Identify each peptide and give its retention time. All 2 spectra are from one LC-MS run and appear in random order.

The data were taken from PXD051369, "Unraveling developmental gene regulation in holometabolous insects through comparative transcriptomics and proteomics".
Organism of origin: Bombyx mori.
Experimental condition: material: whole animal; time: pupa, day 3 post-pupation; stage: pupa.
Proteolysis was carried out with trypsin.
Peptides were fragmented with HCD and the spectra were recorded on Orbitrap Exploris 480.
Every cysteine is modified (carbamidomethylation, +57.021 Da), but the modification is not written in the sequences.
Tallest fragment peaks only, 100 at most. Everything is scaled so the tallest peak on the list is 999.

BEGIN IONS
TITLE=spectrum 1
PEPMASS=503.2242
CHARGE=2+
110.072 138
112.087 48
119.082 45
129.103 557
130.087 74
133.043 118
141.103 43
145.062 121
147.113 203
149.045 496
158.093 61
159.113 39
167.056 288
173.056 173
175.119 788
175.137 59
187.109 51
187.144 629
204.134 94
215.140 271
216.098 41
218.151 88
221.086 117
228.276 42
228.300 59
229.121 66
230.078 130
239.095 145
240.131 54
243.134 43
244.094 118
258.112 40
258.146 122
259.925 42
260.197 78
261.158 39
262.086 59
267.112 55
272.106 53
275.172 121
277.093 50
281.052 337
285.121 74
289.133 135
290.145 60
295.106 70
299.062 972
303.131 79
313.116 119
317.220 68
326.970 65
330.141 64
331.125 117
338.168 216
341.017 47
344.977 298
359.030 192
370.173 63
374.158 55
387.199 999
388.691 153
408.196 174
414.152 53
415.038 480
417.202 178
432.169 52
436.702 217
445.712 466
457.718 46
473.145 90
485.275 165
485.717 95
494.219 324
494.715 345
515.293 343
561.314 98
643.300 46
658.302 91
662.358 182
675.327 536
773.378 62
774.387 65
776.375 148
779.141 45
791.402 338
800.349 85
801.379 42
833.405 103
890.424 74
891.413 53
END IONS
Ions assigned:
112.087 R-NH3 immonium
133.043 C(cam) immonium
145.062 a2
158.093 y1-NH3
173.056 b2
175.119 y1
216.098 GGT internal
230.078 b3
262.086 TC internal
289.133 CK internal
290.145 y2
303.131 a4
313.116 b4-H2O
331.125 b4
338.168 y5++
370.173 y3-NH3
387.199 y3
388.691 y6++
408.196 y7-H2O++
417.202 y7++
436.702 y8-H2O++
445.712 y8++
473.145 b5-H2O
494.219 p-H2O++
494.715 p-NH3++
515.293 y4
658.302 y5-NH3
675.327 y5
776.375 y6
833.405 y7
890.424 y8
Best candidate: N(deam)GGTCKPDR (secure)
Eluted at 15.0 min

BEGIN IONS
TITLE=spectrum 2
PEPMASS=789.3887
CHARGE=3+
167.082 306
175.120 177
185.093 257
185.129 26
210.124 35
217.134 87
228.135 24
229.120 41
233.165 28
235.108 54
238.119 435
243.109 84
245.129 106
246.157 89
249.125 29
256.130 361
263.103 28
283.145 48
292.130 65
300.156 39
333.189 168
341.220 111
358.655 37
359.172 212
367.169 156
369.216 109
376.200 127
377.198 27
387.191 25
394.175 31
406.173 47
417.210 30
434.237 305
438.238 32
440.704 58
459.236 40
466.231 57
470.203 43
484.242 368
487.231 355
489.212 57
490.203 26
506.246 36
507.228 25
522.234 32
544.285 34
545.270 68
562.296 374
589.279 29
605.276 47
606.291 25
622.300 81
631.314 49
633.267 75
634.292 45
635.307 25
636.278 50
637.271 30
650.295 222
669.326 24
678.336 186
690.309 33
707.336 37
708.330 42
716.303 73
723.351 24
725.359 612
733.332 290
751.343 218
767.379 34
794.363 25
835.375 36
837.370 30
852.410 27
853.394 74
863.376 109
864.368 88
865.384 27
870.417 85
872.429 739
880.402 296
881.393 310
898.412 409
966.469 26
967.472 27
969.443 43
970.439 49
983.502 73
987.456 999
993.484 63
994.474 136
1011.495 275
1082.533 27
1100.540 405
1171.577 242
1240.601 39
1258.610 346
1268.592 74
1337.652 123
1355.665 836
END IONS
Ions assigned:
167.082 PS-H2O internal
175.120 y1
185.093 PS internal
185.129 AL internal
217.134 a2
229.120 LD internal
235.108 DF-CO internal
238.119 PSA-H2O internal
243.109 NQ internal
245.129 b2
246.157 y2
249.125 TF internal
256.130 PSA internal
263.103 DF internal
292.130 QY internal
300.156 ALD internal
333.189 y3
359.172 b3
369.216 IPSA internal
387.191 SALD internal
406.173 NQY internal
417.210 y4-NH3
434.237 y4
459.236 a4
470.203 b4-NH3
484.242 PSALD internal
487.231 b4
544.285 y5-H2O
545.270 y5-NH3
562.296 y5
622.300 a5
631.314 PSALDF internal
633.267 b5-NH3
650.295 b5
669.326 y12-H2O++
678.336 y12++
708.330 y6-NH3
723.351 a6
725.359 y6
733.332 b6-H2O
751.343 b6
870.417 a7
872.429 y7
880.402 b7-H2O
881.393 b7-NH3
898.412 b7
969.443 y8-H2O
970.439 y8-H2O 13C
983.502 a8
987.456 y8
993.484 b8-H2O
994.474 b8-NH3
1011.495 b8
1082.533 y9-H2O
1100.540 y9
1171.577 y10
1240.601 y11-H2O
1258.610 y11
1337.652 y12-H2O
1355.665 y12
Best candidate: PFNQYTFIPSALDFYQTSAR (secure)
Eluted at 113.6 min